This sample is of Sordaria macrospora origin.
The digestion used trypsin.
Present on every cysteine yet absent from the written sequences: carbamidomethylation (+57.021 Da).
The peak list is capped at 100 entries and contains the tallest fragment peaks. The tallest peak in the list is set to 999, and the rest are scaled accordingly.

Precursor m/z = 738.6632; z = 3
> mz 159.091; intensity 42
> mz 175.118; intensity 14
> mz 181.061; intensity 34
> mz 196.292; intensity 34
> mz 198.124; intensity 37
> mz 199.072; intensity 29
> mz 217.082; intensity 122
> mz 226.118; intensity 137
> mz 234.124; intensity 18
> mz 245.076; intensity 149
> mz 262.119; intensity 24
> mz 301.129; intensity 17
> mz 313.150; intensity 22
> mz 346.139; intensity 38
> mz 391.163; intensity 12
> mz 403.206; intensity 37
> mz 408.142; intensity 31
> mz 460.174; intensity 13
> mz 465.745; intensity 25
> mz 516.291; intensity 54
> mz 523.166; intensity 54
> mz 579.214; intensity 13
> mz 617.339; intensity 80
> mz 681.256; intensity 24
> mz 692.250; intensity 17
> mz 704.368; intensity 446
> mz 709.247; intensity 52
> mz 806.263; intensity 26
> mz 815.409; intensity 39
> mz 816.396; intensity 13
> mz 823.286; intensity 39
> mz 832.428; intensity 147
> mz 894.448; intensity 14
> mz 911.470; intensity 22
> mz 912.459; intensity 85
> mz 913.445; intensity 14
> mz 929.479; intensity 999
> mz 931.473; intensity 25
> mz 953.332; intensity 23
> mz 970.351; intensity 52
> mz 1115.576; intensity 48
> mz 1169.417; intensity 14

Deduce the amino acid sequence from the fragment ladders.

Neutral mass 2212.968 Da (precursor m/z 738.6632, 3+).

y series from the C-terminal end, starting value H2O + H+ (19.018):
y1 175.118: +156.100 = R
y3 403.206: +228.088 = a gap that may be M + P, or N + N (this step gives no order)
y4 516.291: +113.085 = L/I
y5 617.339: +101.048 = T
y6 704.368: +87.029 = S
y7 832.428: +128.060 = Q
y8 929.479: +97.051 = P
y? 1115.576: +186.097 = a gap that may be W, or S + V (this step gives no order)
Gap from the last y ion to MH+: 1098.40 = a gap, left open

b series read N-terminus first; origin at a proton (1.007):
b2 245.076: +244.069 = a gap that may be D + E, or M(+15.99) + P (this step gives no order)
b3 408.142: +163.066 = Y
b4 523.166: +115.024 = D
b5 709.247: +186.081 = W
b6 823.286: +114.039 = N
b7 970.351: +147.065 = F

b 970.351 plus y 1115.576 differs from the neutral mass plus two protons by 129.06 = E

Partial sequence: [gap 244.069]YDWNFE[gap 186.097]PQSTL[gap 228.088]R. I and L are not distinguished.

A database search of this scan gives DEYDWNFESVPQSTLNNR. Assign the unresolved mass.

DE accounts for the 244.069 gap (calc. 244.070).
SV accounts for the 186.097 gap (calc. 186.100).
NN accounts for the 228.088 gap (calc. 228.086).
Peptide mass: 2212.966 Da (calculated).

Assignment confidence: 99%
Assignments:
175.118 y1
403.206 y3
516.291 y4
617.339 y5
704.368 y6
832.428 y7
929.479 y8
1115.576 y10
245.076 b2
408.142 b3
523.166 b4
709.247 b5
823.286 b6
970.351 b7
815.409 y7-17
911.470 y8-18
912.459 y8-17
806.263 b6-17
953.332 b7-17
1169.417 b9-17
217.082 a2
198.124 internal PQ-28
226.118 internal PQ
234.124 internal NF-28
262.119 internal NF
301.129 internal WN
313.150 internal PQS
391.163 internal NFE
159.091 immonium W